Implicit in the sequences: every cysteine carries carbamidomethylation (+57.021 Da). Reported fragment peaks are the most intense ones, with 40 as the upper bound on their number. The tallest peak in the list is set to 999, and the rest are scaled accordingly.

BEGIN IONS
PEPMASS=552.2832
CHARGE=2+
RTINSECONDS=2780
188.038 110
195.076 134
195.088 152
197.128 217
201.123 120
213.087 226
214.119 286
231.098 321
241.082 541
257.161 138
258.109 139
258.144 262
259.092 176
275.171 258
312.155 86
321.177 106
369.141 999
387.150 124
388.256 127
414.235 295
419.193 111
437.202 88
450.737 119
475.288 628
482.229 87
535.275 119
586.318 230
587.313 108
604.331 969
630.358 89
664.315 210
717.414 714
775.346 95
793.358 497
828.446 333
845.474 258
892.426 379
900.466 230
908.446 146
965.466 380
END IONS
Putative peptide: EEQIESLQK 0.99
Formula: C46H78N12O19 | Calculated monoisotopic mass: 1102.5506 Da | Mass error: +1.1 ppm | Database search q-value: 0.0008 | From protein: Uncharacterized protein aq_1259 (aq_1259, O67300) | Species: Aquifex aeolicus | Neutral mass: 1102.552 Da | Peptide ends: one end was not made by the enzyme
What each peak is: 201.123: int(SL) | 231.098: a2 | 241.082: b2-H2O | 257.161: y2-H2O | 258.109: int(EQ) | 258.144: y2-NH3 | 259.092: b2 | 275.171: y2 | 369.141: b3-H2O | 387.150: b3 | 388.256: y3 | 414.235: y7-H2O++ | 475.288: y4 | 482.229: b4-H2O | 586.318: y5-H2O | 604.331: y5 | 717.414: y6 | 828.446: y7-NH3 | 845.474: y7

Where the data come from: In terms of species, the sample is from Aquifex aeolicus. Conditions of this sample: strain: VF5; material: cells; medium: SME mineral medium with thiosulfate under H2/CO2; time: late exponential phase; extract: total protein extract (5% SDS), S-Trap digestion. The sample was digested using trypsin. Spectra from Q Exactive, fragmentation method HCD.